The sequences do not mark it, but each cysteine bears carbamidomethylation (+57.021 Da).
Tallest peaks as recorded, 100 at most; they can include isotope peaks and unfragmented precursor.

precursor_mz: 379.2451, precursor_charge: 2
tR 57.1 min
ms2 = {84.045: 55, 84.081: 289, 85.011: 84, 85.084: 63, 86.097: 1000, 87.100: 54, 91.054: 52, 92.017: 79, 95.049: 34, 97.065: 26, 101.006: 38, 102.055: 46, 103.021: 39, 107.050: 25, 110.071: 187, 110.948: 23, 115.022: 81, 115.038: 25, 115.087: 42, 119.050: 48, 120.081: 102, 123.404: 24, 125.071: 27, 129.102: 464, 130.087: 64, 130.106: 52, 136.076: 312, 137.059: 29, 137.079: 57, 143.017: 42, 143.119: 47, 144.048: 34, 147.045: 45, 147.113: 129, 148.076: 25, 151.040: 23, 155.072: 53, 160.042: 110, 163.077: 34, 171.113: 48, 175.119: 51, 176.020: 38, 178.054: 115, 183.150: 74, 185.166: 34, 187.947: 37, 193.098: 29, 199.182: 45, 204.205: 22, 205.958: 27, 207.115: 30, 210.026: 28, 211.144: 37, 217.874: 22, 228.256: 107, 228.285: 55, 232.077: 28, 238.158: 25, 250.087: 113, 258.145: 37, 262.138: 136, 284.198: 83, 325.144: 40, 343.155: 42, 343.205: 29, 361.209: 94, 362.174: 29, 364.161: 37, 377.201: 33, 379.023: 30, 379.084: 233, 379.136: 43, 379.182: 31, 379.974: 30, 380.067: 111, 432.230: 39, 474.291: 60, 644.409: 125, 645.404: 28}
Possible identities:
- LGIIVDK | 98%
Mods: none | Chemical formula: C35H64N8O10 | Theoretical neutral mass: 756.4745 Da | Mass error: +1.5 ppm | Bonds covered: 5 of 6 | Measured neutral mass: 756.476 Da
Ion assignments:
84.08  imm(K-NH3)
85.08  imm(K-NH3) M+1
86.10  imm(L/I)
87.10  imm(L/I) M+1
129.10  y1-H2O+
130.09  y1-NH3+
130.11  y1-H2O+ M+1
143.12  a2+
147.11  y1+
171.11  b2+
262.14  y2+
284.20  b3+
361.21  y3+
474.29  y4+

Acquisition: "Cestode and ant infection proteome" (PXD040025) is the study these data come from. The specimen is from Temnothorax nylanderi. Digest: trypsin. The measurements used Q Exactive HF as the mass spectrometer and HCD for fragmentation.